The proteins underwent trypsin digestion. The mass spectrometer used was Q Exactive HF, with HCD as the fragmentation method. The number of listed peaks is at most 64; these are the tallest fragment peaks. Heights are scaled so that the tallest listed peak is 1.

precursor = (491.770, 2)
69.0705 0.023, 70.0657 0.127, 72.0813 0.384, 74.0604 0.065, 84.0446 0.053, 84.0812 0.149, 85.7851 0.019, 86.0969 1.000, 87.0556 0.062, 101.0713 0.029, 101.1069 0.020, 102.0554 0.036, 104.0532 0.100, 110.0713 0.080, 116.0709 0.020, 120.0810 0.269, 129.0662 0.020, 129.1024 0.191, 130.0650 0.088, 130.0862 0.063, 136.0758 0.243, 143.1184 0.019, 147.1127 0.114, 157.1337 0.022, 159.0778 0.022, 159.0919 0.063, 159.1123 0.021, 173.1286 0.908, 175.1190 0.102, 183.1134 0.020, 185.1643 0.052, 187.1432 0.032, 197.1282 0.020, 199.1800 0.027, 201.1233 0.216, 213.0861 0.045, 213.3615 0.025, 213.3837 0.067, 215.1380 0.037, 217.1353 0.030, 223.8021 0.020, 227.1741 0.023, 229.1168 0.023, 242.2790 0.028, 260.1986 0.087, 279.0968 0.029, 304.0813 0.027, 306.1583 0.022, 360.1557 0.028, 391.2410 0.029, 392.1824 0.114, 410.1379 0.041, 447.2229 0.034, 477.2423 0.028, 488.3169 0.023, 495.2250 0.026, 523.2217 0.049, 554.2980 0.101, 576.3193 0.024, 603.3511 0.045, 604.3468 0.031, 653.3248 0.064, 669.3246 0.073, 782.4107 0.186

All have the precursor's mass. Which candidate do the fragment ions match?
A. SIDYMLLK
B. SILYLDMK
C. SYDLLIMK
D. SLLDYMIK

Option D. b and y ions matched to peaks: 4 for A, 4 for B, 2 for C and 7 for D.

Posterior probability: 0.90
Fragment matches:
y_1: 147.1127
y_2: 260.1986
y_3: 391.2410
y_4: 554.2980
y_5: 669.3246
y_6: 782.4107
b_2: 201.1233
y_1-H2O: 129.1024
y_1-NH3: 130.0862
b_2-H2O: 183.1134
a_2: 173.1286
int(LL-CO): 199.1800
int(LL): 227.1741
int(LD): 229.1168
int(DY): 279.0968
int(LDY): 392.1824
int(DYM): 410.1379
int(LDYM): 523.2217
imm(K-NH3): 84.0812
imm(L/I): 86.0969
imm(K): 101.1069
imm(M): 104.0532
imm(Y): 136.0758